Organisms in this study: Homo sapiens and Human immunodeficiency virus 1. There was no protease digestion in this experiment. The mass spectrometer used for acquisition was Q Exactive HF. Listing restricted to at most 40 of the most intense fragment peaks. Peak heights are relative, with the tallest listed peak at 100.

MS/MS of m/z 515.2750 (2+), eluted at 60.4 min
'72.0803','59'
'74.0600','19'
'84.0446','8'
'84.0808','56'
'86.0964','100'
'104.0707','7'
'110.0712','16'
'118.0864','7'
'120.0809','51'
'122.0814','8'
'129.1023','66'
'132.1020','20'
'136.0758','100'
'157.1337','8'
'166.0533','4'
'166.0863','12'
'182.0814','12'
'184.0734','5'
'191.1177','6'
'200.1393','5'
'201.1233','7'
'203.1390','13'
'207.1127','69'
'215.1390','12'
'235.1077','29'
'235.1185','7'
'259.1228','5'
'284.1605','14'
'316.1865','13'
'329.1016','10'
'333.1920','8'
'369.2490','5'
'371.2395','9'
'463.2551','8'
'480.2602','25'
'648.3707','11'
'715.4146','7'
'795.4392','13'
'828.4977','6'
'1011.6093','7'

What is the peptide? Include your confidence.
1) YAFGKFPTV (0.99)

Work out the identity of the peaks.
imm. V 72.08
imm. T 74.06
imm. K-NH3 84.08
y1+ 118.09
imm. F 120.08
imm. Y 136.08
y2-H2O+ 201.12
a2+ 207.11
b2+ 235.11
y3+ 316.19
FGK internal 333.19
y4+ 463.26
FGKF internal 480.26
y6+ 648.37
y7+ 795.44

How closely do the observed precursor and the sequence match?
Error +2.3 ppm vs. calculated m/z 515.2738.